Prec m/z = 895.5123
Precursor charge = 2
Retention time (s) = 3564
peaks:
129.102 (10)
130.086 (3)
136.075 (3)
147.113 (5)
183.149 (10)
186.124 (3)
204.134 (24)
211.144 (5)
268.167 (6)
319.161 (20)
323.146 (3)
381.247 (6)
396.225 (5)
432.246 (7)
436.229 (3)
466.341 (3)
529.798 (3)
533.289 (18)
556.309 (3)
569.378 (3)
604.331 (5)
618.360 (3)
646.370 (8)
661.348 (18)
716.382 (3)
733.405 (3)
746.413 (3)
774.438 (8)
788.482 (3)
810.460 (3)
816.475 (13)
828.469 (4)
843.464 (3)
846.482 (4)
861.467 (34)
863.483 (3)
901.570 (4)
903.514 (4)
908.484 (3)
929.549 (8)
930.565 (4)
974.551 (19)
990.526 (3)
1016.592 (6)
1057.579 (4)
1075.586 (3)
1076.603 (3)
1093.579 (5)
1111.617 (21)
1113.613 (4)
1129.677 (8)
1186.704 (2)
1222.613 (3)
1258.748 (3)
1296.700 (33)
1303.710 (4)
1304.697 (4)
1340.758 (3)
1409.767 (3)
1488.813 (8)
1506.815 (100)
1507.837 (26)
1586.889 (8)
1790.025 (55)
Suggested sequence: LGLPIGQHISIGATIDGK
How sure: 99%
Next best: -
PTMs: none; Formula: C80H136N22O24; Calculated monoisotopic mass: 1789.0098 Da; Bonds covered: 15 of 17; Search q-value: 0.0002; Species: Candida albicans; Precursor neutral mass: 1789.010 Da
Marked peaks:
y1-H2O: 129.102
y1-NH3: 130.086
y1: 147.113
int LP-CO: 183.149
y2-H2O: 186.124
y2: 204.134
int LP: 211.144
int GLP: 268.167
y3: 319.161
int GQH: 323.146
b4: 381.247
int PIGQ: 396.225
y4: 432.246
int IGQH: 436.229
y5: 533.289
y11^2: 556.309
y6: 604.331
int PIGQHI: 646.370
y7: 661.348
y8: 774.438
a8: 788.482
y16^2: 810.460
b8: 816.475
y9-H2O: 843.464
y9: 861.467
b9: 929.549
y10: 974.551
b10: 1016.592
y11: 1111.617
b11: 1129.677
b12: 1186.704
y13: 1296.700
b14-H2O: 1340.758
y14: 1409.767
y15-H2O: 1488.813
y15: 1506.815
b16: 1586.889
precursor: 1790.025

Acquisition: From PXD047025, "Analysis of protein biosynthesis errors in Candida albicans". In terms of species, the sample is from Candida albicans. Protease: trypsin. Measured on Q Exactive.